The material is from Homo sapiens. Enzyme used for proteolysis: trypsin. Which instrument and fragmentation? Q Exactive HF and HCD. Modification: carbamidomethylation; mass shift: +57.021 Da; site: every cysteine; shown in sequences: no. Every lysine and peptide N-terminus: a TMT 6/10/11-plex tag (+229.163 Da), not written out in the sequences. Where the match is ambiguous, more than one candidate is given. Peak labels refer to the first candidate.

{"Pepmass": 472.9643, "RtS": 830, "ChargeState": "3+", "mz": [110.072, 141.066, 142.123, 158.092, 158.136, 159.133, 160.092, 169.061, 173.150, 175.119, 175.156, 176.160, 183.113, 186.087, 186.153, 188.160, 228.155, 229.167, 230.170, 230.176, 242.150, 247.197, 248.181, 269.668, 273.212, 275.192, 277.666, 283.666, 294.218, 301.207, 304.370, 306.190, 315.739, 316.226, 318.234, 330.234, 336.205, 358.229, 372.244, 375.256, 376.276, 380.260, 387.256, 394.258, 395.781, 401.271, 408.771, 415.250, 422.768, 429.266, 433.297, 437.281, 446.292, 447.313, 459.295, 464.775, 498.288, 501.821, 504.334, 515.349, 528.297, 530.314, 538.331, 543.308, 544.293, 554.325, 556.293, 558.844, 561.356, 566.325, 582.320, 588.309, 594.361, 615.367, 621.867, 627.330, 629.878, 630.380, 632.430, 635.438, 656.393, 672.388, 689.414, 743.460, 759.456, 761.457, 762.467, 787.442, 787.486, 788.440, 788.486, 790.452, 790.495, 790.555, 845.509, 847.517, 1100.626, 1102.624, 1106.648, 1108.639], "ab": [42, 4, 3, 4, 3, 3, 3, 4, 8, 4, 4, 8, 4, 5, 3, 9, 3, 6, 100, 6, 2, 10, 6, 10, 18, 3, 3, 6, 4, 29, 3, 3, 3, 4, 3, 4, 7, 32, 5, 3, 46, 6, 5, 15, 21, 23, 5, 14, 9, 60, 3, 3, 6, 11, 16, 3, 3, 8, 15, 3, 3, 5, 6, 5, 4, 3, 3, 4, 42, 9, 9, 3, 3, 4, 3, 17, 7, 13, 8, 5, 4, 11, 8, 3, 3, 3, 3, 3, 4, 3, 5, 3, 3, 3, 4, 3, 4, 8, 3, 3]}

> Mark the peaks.
intact tag: 230.170
y1: 376.276
b1: 301.207
y3^2+: 395.781
a1: 273.212
b4: 627.330
b2: 415.250
y5^2+: 501.821
a2: 387.256
y6^2+: 558.844
y3: 790.555

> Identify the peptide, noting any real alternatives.
ANPDGKK
Reliability: probable